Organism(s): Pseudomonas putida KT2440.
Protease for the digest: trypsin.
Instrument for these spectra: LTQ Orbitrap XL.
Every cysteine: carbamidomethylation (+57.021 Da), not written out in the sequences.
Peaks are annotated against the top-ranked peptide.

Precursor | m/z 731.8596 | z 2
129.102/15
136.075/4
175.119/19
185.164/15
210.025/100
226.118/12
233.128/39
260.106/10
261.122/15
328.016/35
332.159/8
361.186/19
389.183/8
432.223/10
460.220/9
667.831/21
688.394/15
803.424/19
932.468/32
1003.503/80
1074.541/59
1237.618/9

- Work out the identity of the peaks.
  175.119 -> y1+, 688.394 -> y6+, 803.424 -> y7+, 932.468 -> y8+, 1003.503 -> y9+, 1074.541 -> y10+, 667.831 -> y12++, 226.118 -> b3+, 389.183 -> b4+, 460.220 -> b5+, 361.186 -> a4+, 432.223 -> a5+, 233.128 -> int(PY-CO), 261.122 -> int(PY), 332.159 -> int(PYA), 136.075 -> Y immonium

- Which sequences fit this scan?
  AGPYAAEDADITLR
How sure: 0.99

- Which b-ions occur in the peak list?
  b3, b4 and b5.

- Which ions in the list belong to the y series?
  y1, y6, y7, y8, y9, y10 and y12.

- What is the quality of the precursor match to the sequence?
  Calculated m/z 731.8623 implies an error of -3.6 ppm.